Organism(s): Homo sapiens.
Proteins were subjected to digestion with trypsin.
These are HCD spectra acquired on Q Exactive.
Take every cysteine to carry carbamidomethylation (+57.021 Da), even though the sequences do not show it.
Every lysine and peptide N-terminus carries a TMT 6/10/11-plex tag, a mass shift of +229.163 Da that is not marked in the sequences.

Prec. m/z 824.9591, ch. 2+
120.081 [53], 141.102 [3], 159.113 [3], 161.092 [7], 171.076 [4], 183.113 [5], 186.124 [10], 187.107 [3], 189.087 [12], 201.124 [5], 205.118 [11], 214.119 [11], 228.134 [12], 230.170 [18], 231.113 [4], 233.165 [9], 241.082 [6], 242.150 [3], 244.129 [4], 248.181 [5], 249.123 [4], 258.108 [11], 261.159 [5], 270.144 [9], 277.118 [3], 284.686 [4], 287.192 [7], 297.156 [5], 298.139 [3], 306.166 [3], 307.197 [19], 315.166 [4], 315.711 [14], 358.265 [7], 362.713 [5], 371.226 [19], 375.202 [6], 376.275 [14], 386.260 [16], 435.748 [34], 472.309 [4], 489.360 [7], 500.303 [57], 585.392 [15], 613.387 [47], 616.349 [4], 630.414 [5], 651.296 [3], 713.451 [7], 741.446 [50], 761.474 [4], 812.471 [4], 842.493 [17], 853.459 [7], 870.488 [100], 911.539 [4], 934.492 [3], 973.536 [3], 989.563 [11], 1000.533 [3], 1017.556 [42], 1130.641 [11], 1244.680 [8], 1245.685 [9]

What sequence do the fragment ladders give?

At charge 2+, a precursor m/z of 824.9591 gives a neutral mass of 1647.904 Da.

b series, N-terminal residue first, counted from a proton (1.007):
b1 287.192: +286.185 = G with the terminal +229.16
b2 386.260: +99.068 = V
b3 500.303: +114.043 = N
b4 613.387: +113.084 = L/I
b5 741.446: +128.059 = Q
b6 870.488: +129.042 = E
b7 1017.556: +147.068 = F
b8 1130.641: +113.085 = L/I
b9 1244.680: +114.039 = N
Subtract the last b ion from the whole peptide (MH+, less water): 386.22 = a gap that this step does not resolve

So far the sequence reads GVNLQEFLN<386.22>, with masses in place of the unread parts. Any L could be I.

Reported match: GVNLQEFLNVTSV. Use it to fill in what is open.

386.22 = VTSV (calculated 386.217)
Whole peptide: calculated 1647.903 Da, measured 1647.904.

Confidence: 99%
Annotation: y(2) +SV (205.118); y(3) +T (306.166); b(1) +G (287.192); b(2) +V (386.260); b(3) +N (500.303); b(4) +L (613.387); b(5) +Q (741.446); b(6) +E (870.488); b(7) +F (1017.556); b(8) +L (1130.641); b(9) +N (1244.680); y(2)-H2O (187.107); b(6)-NH3 (853.459); b(7)-NH3 (1000.533); a(2) (358.265); a(3) (472.309); a(4) (585.392); a(5) (713.451); a(6) (842.493); a(7) (989.563); internal TS-CO (161.092); internal TS-H2O (171.076); internal VT-H2O (183.113); internal VN-CO (186.124); internal TS (189.087); internal VT (201.124); internal VN (214.119); internal NL (228.134); internal FL-CO (233.165); internal LQ (242.150); internal EF-CO (249.123); internal QE (258.108); internal FL (261.159); internal EF (277.118); internal NVT-H2O (297.156); internal NVT (315.166); internal FLN (375.202); imm F (120.081); whole tag (230.170); b(9) M+1 (1245.685)